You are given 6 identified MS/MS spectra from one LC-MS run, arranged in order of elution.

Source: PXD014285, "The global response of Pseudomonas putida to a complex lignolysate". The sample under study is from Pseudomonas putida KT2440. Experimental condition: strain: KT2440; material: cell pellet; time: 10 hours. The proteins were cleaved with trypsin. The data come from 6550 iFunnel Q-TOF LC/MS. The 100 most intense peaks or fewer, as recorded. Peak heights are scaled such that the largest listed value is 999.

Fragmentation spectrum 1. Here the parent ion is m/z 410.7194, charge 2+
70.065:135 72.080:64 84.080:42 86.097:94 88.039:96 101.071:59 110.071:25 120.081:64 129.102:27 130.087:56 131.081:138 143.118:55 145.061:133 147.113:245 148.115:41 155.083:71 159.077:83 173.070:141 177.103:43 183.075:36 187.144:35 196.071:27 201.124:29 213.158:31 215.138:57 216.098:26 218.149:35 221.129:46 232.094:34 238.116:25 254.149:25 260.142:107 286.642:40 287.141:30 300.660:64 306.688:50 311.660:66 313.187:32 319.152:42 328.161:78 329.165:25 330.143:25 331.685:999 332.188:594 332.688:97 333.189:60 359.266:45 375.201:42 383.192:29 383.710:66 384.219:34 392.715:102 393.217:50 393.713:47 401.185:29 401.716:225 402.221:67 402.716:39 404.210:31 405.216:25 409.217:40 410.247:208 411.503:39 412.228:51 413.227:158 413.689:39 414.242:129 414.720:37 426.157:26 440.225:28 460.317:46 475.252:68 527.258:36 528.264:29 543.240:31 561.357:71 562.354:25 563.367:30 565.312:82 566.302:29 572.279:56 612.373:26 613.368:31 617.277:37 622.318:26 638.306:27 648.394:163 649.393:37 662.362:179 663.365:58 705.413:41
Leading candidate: DGSTTVLK
Assignment confidence: 99%
Matched intensity: 22% | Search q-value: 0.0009 | Organism: Pseudomonas putida
Fragment ions:
| m/z | ion |
|---|---|
| 72.080 | V immonium |
| 84.080 | K-NH3 immonium |
| 86.097 | L/I immonium |
| 88.039 | a1 |
| 129.102 | y1-H2O |
| 130.087 | y1-NH3 |
| 145.061 | a2 |
| 147.113 | y1 |
| 148.115 | y1 M+1 |
| 232.094 | a3 |
| 359.266 | y3 |
| 401.716 | prec-H2O 2+ |
| 402.221 | prec-H2O 2+ M+1 |
| 460.317 | y4 |
| 543.240 | b6-H2O |
| 561.357 | y5 |
| 648.394 | y6 |
| 649.393 | y6 M+1 |
| 705.413 | y7 |

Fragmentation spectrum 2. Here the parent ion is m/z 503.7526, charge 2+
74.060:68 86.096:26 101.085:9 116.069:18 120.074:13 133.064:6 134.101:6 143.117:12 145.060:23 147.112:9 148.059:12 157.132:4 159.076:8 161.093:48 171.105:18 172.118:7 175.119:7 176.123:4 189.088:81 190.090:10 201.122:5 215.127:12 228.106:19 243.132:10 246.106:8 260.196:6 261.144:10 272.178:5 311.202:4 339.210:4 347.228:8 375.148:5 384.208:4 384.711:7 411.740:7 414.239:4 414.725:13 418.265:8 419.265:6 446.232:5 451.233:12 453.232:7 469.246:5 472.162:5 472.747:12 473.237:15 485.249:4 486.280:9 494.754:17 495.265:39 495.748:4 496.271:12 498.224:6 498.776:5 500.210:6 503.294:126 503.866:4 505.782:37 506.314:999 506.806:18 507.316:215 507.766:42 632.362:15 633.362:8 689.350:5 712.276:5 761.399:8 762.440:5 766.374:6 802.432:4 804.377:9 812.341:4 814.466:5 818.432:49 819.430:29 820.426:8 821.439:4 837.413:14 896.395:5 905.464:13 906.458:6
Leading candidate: TSGEDVASLK
Assignment confidence: 90%
Matched intensity: 18% | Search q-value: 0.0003 | Organism: Pseudomonas putida
Fragment ions:
| m/z | ion |
|---|---|
| 74.060 | a1 |
| 86.096 | L/I immonium |
| 147.112 | y1 |
| 161.093 | a2 |
| 189.088 | b2 |
| 190.090 | b2 M+1 |
| 246.106 | b3 |
| 260.196 | y2 |
| 347.228 | y3 |
| 375.148 | b4 |
| 418.265 | y4 |
| 453.232 | y9 2+ |
| 472.162 | b5-H2O |
| 494.754 | prec-H2O 2+ |
| 632.362 | y6 |
| 633.362 | y6 M+1 |
| 761.399 | y7 |
| 818.432 | y8 |
| 819.430 | y8 M+1 |
| 905.464 | y9 |

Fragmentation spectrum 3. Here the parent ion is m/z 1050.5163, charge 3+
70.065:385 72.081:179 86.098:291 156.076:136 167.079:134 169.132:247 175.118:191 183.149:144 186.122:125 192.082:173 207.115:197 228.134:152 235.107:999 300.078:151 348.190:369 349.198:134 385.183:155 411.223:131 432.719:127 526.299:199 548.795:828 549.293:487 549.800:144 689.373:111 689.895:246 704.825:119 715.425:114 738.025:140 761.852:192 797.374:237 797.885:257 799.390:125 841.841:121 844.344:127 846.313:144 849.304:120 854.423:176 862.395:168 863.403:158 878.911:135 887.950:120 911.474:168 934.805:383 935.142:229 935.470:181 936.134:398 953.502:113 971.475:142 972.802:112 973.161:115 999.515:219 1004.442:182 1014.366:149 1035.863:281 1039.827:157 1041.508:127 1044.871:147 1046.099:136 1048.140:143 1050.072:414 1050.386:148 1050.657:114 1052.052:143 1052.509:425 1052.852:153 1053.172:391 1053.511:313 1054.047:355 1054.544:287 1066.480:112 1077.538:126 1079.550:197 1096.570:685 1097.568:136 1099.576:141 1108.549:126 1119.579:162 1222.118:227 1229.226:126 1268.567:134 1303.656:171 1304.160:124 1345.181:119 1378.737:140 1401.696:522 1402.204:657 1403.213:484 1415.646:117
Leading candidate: AYLPVYGDLSEGAAHDLPALPPLGNLNTDR
Assignment confidence: 90%
Matched intensity: 42% | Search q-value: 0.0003 | Organism: Pseudomonas putida
Fragment ions:
| m/z | ion |
|---|---|
| 70.065 | P immonium |
| 72.081 | V immonium |
| 86.098 | L/I immonium |
| 175.118 | y1 |
| 207.115 | a2 |
| 235.107 | b2 |
| 348.190 | b3 |
| 526.299 | b5-H2O |
| 548.795 | y10 2+ |
| 549.293 | y10 2+ M+1 |
| 689.373 | y13 2+ |
| 934.805 | y27 3+ |
| 935.142 | y27 3+ M+1 |
| 935.470 | y27 3+ M+2 |
| 999.515 | y9 |
| 1044.871 | prec-NH3 3+ |
| 1079.550 | b10 |
| 1096.570 | y10 |
| 1097.568 | y10 M+1 |
| 1222.118 | y24 2+ |
| 1303.656 | y25 2+ |
| 1304.160 | y25 2+ M+1 |
| 1401.696 | y27 2+ |
| 1402.204 | y27 2+ M+1 |

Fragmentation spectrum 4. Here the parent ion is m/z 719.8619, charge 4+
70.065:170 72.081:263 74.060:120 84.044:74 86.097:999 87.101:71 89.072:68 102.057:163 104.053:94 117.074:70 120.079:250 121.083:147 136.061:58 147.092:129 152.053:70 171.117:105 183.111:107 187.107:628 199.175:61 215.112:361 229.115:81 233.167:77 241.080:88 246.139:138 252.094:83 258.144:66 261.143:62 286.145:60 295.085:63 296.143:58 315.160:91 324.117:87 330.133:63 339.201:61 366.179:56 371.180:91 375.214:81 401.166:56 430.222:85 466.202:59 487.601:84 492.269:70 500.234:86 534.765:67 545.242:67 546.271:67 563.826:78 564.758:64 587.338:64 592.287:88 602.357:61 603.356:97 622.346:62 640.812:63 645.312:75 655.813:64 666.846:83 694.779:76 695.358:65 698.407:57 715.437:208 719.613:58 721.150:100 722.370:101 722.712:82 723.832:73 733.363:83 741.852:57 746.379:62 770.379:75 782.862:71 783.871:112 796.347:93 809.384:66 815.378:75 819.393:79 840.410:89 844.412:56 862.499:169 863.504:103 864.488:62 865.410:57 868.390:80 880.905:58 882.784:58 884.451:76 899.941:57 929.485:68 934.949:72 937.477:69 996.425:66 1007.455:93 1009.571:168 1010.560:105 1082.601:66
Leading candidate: DVDGIVITHGTDTLEETAFFLNLVEK
Assignment confidence: 90%
Matched intensity: 37% | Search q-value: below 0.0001 | Organism: Pseudomonas putida
Fragment ions:
| m/z | ion |
|---|---|
| 72.081 | V immonium |
| 74.060 | y1 2+ |
| 84.044 | E-H2O immonium |
| 86.097 | L/I immonium |
| 87.101 | L/I immonium M+1 |
| 120.079 | F immonium |
| 187.107 | a2 |
| 258.144 | y2-H2O |
| 330.133 | b3 |
| 366.179 | AFF internal |
| 500.234 | b5 |
| 602.357 | y5 |
| 698.407 | y6-NH3 |
| 715.437 | y6 |
| 722.370 | y19 3+ |
| 783.871 | b15 2+ |
| 862.499 | y7 |
| 863.504 | y7 M+1 |
| 1009.571 | y8 |

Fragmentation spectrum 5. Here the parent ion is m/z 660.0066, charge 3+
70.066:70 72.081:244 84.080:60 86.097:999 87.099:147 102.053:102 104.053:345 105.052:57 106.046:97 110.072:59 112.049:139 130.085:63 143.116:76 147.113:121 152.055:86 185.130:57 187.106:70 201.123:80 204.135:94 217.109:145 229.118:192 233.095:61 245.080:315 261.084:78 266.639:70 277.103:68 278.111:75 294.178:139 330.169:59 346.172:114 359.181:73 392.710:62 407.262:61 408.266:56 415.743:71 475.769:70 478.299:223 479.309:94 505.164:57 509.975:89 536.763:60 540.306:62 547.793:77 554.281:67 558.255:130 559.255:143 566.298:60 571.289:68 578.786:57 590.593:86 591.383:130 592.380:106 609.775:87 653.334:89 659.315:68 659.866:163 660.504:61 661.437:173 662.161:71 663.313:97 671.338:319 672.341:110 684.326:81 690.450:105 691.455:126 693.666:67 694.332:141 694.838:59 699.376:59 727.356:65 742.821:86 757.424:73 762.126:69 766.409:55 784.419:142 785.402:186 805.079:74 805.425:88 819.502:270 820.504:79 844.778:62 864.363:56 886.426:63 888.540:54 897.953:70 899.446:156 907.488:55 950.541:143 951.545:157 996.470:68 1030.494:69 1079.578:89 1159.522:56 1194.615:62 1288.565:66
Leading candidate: PFTPDLIDEMEVLALFK
Assignment confidence: 99%
Matched intensity: 51% | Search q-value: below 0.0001 | Organism: Pseudomonas putida
Fragment ions:
| m/z | ion |
|---|---|
| 70.066 | P immonium |
| 72.081 | V immonium |
| 84.080 | K-NH3 immonium |
| 86.097 | L/I immonium |
| 87.099 | L/I immonium M+1 |
| 102.053 | E immonium |
| 104.053 | M immonium |
| 130.085 | y1-NH3 |
| 147.113 | y1 |
| 201.123 | DL-CO internal |
| 204.135 | y3 2+ |
| 229.118 | DL internal |
| 294.178 | y2 |
| 346.172 | b3 |
| 407.262 | y3 |
| 475.769 | y8 2+ |
| 478.299 | y4 |
| 554.281 | PDLID internal |
| 558.255 | b5 |
| 591.383 | y5 |
| 653.334 | b6-H2O |
| 671.338 | b6 |
| 672.341 | b6 M+1 |
| 690.450 | y6 |
| 766.409 | b7-H2O |
| 784.419 | b7 |
| 819.502 | y7 |
| 820.504 | y7 M+1 |
| 899.446 | b8 |
| 950.541 | y8 |
| 951.545 | y8 M+1 |
| 1079.578 | y9 |
| 1159.522 | b10 |
| 1194.615 | y10 |
| 1288.565 | b11 |

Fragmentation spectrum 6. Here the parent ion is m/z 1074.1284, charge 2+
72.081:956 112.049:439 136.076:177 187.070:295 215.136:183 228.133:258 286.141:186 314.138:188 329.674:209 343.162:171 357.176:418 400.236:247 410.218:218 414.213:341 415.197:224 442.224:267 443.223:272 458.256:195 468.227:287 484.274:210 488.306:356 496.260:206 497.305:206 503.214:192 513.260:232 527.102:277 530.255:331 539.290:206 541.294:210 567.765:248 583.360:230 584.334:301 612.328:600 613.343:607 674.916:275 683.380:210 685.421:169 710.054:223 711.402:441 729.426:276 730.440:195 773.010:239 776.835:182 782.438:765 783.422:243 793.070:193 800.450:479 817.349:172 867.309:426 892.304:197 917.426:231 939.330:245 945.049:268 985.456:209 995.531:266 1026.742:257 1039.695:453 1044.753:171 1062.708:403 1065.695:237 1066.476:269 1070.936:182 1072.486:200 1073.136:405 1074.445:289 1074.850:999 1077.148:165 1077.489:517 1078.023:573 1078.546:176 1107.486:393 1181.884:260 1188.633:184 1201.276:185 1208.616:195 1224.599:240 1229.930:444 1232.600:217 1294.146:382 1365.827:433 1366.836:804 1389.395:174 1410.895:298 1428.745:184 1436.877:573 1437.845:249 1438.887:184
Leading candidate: VGAVDAVVAPELLLAGALDLIK
Assignment confidence: 90%
Matched intensity: 22% | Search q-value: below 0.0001 | Organism: Pseudomonas putida
Fragment ions:
| m/z | ion |
|---|---|
| 72.081 | V immonium |
| 228.133 | b3 |
| 343.162 | GAVD internal |
| 357.176 | AVDA internal |
| 442.224 | b5 |
| 488.306 | y4 |
| 513.260 | b6 |
| 584.334 | a7 |
| 612.328 | b7 |
| 711.402 | b8 |
| 782.438 | b9 |
| 1365.827 | y13 |
| 1436.877 | y14 |